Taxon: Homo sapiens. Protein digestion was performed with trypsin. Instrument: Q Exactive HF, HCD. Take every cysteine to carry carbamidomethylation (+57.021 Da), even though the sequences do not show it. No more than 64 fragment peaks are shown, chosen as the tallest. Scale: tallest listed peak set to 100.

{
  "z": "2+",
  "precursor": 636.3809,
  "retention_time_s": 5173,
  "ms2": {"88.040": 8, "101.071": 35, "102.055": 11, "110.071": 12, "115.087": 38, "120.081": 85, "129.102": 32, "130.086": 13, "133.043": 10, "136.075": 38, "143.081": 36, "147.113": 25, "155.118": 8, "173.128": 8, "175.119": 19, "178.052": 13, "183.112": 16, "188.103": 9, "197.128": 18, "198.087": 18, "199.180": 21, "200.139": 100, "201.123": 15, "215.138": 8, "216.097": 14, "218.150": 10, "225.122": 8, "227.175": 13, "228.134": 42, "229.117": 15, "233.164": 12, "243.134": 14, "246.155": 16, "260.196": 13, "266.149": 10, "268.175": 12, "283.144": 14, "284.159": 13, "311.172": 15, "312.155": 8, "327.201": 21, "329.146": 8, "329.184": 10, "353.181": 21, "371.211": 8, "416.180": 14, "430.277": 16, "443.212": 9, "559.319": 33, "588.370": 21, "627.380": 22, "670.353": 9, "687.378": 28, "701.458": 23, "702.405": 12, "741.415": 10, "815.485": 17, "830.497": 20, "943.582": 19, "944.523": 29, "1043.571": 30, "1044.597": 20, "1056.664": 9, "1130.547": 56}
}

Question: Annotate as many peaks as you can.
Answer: y1 147.113, y2 218.150, y6 588.370, y7 701.458, y8 830.497, y9 943.582, y10 1056.664, b2 216.097, b3 329.184, b7 741.415, y1-H2O 129.102, y1-NH3 130.086, y2-H2O 200.139, y2-NH3 201.123, b2-H2O 198.087, b3-H2O 311.172, b3-NH3 312.155, a1 101.071, a2 188.103, p-H2O++ 627.380, Imm-E 102.055

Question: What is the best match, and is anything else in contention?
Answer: {"QSILELGSLLAK": "99%"}

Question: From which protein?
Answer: 26S proteasome non-ATPase regulatory subunit 11 (PSMD11, O00231), residues 48 to 59.

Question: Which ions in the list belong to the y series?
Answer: y1, y2, y6, y7, y8, y9 and y10.

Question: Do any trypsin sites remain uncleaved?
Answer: None were missed.